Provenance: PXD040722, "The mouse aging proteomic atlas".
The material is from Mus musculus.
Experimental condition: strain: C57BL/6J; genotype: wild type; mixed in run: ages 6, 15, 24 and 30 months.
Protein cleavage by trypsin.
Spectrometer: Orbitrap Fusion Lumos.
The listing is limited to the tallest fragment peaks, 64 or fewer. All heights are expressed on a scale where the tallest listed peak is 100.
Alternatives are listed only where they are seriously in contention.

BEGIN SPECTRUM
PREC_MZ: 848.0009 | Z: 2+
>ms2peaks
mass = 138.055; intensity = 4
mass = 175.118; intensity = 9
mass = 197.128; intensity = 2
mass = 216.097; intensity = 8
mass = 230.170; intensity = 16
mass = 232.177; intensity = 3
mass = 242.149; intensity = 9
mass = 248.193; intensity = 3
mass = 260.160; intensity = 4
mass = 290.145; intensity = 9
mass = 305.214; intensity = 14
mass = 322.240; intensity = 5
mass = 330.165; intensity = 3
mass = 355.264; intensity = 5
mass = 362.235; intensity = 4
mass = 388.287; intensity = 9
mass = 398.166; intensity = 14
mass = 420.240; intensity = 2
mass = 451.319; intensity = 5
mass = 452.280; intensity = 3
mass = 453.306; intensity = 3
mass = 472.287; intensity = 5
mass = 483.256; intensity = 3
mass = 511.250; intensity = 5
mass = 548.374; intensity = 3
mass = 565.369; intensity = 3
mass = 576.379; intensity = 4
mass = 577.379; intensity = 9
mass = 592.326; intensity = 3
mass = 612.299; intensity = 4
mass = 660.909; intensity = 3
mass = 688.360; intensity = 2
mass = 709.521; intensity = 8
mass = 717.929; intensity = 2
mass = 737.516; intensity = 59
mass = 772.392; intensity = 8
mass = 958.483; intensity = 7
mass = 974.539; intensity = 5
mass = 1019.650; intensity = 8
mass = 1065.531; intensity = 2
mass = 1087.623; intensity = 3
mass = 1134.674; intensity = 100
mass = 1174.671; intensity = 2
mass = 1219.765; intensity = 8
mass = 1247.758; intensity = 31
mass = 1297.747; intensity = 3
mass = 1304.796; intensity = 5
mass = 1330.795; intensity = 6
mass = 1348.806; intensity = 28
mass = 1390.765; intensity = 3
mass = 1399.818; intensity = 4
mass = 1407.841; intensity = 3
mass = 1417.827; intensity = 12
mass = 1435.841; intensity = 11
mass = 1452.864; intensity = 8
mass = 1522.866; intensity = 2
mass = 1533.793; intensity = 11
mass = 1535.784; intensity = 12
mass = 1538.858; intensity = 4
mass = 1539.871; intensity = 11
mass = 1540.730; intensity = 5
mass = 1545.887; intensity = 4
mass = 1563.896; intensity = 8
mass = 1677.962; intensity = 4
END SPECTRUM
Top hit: [+304.2071]-K[+304.2071]PANDITSQL [0.99]
Mods: a TMTpro tag on the N-terminus and a TMTpro tag on K1 | Calculated monoisotopic mass: 1693.9860 Da | Precursor error: +0.7 ppm | Bond coverage: 7 of 9 | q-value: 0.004 | Protein: SERPINE1 mRNA-binding protein 1 (Serbp1, Q9CY58) | Location: 345-354 | Species: Mus musculus | Stretches of unproven order: P2-N4
What each peak is: 216.097 internal SQ | 242.149 y2-H2O | 260.160 y2 | 305.214 intact tag | 330.165 y3-NH3 | 398.166 internal PAND | 511.250 internal PANDI | 612.299 internal PANDIT | 709.521 a1 | 737.516 b1 | 958.483 y9 | 1019.650 b4 | 1134.674 b5 | 1219.765 a6 | 1247.758 b6 | 1330.795 b7-H2O | 1348.806 b7 | 1407.841 a8 | 1417.827 b8-H2O | 1435.841 b8 | 1545.887 b9-H2O | 1563.896 b9